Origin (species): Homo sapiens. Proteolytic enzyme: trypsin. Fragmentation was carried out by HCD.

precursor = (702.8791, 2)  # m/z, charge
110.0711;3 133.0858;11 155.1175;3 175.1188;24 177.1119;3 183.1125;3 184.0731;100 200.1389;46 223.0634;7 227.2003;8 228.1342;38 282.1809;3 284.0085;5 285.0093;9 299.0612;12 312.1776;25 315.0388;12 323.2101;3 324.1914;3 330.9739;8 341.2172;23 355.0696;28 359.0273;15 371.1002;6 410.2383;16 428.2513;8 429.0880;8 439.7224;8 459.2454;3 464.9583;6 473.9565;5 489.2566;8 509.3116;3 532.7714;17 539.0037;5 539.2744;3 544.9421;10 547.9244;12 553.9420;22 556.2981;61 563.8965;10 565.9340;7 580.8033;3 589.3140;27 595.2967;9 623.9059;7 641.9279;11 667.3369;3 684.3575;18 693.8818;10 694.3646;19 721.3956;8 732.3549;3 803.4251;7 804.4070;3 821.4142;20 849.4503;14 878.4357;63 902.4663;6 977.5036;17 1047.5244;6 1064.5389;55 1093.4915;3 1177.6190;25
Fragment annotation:
878.4357  y(7)+
556.2981  y(4)+
1064.5389  y(9)+
200.1389  a(2)+
228.1342  b(2)+
589.3140  y(10)++
1177.6190  y(10)+
312.1776  y(2)+
175.1188  y(1)+
341.2172  b(3)+
821.4142  y(6)+
694.3646  parent-NH3++
684.3575  y(5)+
977.5036  y(8)+
532.7714  y(9)++
410.2383  b(4)-H2O+
849.4503  b(8)+
439.7224  y(7)++
489.2566  y(8)++
428.2513  b(4)+
721.3956  b(7)+
324.1914  b(3)-NH3+
323.2101  b(3)-H2O+
539.2744  y(4)-NH3+
110.0711  Imm-H
509.3116  b(5)-H2O+
459.2454  y(3)+
580.8033  y(10)-NH3++
Possible peptides:
* NLLSVGHQPFHR 99%
Calculated monoisotopic mass: 1403.7422 Da; Precursor error: +1.0 ppm; Explained intensity: 59%; Taxon: Homo sapiens; Observed mass: 1403.744 Da; Order not fixed by the main ion series: N1-L2